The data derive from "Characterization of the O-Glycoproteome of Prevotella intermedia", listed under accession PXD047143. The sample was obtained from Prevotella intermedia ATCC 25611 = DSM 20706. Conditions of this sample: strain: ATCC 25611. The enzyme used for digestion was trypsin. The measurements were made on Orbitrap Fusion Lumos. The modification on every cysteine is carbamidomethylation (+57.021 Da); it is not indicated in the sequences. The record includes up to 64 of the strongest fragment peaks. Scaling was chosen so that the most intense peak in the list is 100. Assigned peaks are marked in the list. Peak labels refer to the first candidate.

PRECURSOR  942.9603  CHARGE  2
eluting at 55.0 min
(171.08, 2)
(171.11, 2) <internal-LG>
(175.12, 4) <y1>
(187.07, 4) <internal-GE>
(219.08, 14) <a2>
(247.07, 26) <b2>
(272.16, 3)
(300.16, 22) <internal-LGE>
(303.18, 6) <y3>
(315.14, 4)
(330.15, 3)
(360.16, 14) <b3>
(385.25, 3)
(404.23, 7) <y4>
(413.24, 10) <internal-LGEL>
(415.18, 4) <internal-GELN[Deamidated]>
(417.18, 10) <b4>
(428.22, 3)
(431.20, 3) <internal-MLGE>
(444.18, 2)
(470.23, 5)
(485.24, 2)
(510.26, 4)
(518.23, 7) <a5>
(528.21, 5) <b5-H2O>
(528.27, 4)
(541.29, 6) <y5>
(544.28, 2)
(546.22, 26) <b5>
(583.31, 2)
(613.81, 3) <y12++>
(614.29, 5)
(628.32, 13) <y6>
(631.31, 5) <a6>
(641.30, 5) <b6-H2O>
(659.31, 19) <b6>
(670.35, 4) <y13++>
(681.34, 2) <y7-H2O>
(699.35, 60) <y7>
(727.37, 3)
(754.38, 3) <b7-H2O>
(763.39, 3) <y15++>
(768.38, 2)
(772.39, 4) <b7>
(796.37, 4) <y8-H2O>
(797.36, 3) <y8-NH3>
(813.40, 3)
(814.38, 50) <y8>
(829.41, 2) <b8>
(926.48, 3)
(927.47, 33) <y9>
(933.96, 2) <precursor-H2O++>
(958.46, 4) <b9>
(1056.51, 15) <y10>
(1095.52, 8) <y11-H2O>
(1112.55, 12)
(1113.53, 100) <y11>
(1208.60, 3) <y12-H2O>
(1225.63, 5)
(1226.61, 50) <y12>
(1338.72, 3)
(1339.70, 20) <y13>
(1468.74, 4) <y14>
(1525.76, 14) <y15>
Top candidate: DMLGELLGELN[Deamidated]ASHTGAR, probability 0.99
Elemental formula: C78H129N23O29S; Share of listed intensity explained: 89%; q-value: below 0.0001; Precursor neutral mass: 1883.906 Da; Order taken from the database: D1-M2, G16-A17